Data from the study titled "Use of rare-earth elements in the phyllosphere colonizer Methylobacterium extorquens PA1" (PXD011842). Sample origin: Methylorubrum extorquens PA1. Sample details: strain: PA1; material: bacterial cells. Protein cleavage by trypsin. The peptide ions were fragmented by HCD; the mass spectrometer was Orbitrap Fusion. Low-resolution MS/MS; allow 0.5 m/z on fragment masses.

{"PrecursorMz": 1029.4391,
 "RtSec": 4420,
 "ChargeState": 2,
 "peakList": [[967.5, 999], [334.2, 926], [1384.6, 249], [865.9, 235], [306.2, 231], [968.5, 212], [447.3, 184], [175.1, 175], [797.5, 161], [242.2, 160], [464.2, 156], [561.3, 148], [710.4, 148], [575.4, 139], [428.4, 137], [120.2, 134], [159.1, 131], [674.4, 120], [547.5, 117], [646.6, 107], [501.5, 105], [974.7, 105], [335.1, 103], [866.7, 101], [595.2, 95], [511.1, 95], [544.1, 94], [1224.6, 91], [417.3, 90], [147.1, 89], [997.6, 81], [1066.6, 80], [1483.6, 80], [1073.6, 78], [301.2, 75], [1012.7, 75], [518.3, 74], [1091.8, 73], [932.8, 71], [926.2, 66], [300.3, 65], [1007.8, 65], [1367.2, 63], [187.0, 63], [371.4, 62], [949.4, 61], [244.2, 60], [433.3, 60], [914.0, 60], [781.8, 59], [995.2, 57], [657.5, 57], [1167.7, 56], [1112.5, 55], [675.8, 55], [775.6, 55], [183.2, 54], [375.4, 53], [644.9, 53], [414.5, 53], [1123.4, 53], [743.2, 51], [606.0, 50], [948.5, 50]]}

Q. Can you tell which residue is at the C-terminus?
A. The residue is lysine (K).

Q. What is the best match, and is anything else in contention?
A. FWIQVC(cam)GTVPC(cam)DC(cam)C(cam)GAK, 0.99

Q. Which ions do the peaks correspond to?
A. 967.5 [y8] | 334.2 [b2] | 1384.6 [y12] | 306.2 [a2] | 968.5 [y8 M+1] | 447.3 [b3] | 797.5 [y14-H2O^2+] | 710.4 [y6] | 575.4 [b4] | 159.1 [immonium W] | 674.4 [b5] | 547.5 [a4] | 646.6 [a5] | 974.7 [b8-H2O] | 595.2 [y5] | 1224.6 [y11] | 417.3 [y4-H2O] | 147.1 [y1] | 1066.6 [y9] | 1483.6 [y13] | 1073.6 [b9-H2O] | 1091.8 [b9] | 949.4 [y8-H2O] | 657.5 [b5-NH3] | 1167.7 [y10]

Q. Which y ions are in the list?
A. y1, y5, y6, y8, y9, y10, y11, y12 and y13.

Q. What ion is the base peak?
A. The ion y8 accounts for m/z 967.5: the last 8 residues (PCDCCGAK), charge 1+.

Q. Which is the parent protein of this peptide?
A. NADH-quinone oxidoreductase subunit NuoE (nuoE, A0AAX3WI28), residues 94 to 110.